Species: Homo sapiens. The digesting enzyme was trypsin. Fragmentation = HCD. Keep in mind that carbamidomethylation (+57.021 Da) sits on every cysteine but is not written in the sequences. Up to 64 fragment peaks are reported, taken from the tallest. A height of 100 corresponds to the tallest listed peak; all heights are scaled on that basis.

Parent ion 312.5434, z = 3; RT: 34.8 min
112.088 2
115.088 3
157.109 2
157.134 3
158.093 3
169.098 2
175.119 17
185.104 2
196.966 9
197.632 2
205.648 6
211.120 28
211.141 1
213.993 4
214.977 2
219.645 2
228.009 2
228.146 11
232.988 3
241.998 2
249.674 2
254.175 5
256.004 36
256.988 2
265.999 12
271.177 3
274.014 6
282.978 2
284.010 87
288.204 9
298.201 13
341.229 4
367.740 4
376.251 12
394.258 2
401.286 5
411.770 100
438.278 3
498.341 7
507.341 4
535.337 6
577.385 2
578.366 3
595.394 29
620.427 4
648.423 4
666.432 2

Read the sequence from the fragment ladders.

The precursor is at m/z 312.5434, its charge is 3+, and its neutral mass is 934.608 Da.

y ladder from the C-terminus, baseline water + proton = 19.018:
y1 175.119: +156.101 = R
y2 288.204: +113.085 = L/I
y3 401.286: +113.082 = L/I
y4 498.341: +97.055 = P
y5 595.394: +97.053 = P
What remains between the final y ion and the whole peptide (MH+)? 340.22 = an open gap

Here is the b series, read from the N-terminus and starting from a proton (1.007):
b ion 341.229: +340.222 = an open gap
b ion 535.337: +194.108 = possibly P + P
b ion 648.423: +113.086 = L/I
From the end of the b ladder to the whole peptide (MH+, less water): 269.18 = possibly L/I + R

These singly charged ions give only part of the sequence: {340.222}PPLLR. L = Leu or Ile.

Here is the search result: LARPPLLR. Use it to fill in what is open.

340.222 = LAR (calculated 340.222)
The whole peptide comes to 934.608 Da, against 934.608 measured.

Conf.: 0.99
Annotated peaks:
ion	m/z
y7++	411.770
y5	595.394
y1	175.119
y5++	298.201
y6++	376.251
AR internal	228.146
y2	288.204
y4	498.341
b5	535.337
y3	401.286
b6	648.423
a6	620.427
y6-NH3++	367.740
b3	341.229
a5	507.341
y5-NH3	578.366
y1-NH3	158.093
y2-NH3	271.177
a2	157.134
y4++	249.674
Imm-R-NH3	112.088
y1-H2O	157.109
b4++	219.645